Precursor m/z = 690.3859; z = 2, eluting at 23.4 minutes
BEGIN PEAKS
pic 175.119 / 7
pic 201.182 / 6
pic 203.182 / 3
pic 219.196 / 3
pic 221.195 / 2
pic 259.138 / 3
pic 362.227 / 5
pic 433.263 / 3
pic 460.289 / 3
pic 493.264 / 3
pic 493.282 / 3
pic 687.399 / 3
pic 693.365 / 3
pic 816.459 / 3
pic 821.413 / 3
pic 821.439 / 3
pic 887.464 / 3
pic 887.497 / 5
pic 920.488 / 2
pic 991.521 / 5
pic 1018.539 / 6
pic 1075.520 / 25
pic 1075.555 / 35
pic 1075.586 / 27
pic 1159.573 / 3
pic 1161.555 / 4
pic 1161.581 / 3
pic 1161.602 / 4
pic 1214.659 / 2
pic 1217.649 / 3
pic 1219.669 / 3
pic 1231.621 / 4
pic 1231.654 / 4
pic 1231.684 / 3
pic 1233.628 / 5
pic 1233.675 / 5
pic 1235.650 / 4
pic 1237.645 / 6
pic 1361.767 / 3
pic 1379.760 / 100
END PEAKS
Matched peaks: 175.119 y1 +R | 460.289 y4 +AIT | 816.459 y7 +EQV | 887.497 y8 +A | 1018.539 y9 +M | 493.282 b2 +[iTRAQ8plex]-GM | 693.365 b4 +AE | 821.413 b5 +Q | 920.488 b6 +V | 991.521 b7 +A | 259.138 y2-NH3 | 1379.760 parent
What it could be:
* [iTRAQ8plex]-GMAEQVAITR [90%]
Elemental formula: C51[13C]7H102N17[15N]O18S; Monoisotopic mass: 1378.7545 Da; Precursor mass error: +2.0 ppm; Explained intensity: 45%; Cleavages seen: 8 of 9; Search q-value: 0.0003; From protein: 2-oxoglutarate dehydrogenase complex component E1 (OGDH, A0ABI7XWC9); Precursor neutral mass: 1378.757 Da; Residues whose order the peaks leave open: I8-T9

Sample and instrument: Derived from Felis catus. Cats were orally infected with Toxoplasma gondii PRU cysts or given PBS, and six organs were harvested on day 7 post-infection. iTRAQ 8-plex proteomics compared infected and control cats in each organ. Sample conditions: time: 7 days post-infection. Proteins were proteolysed with trypsin. MS instrument: TripleTOF 5600.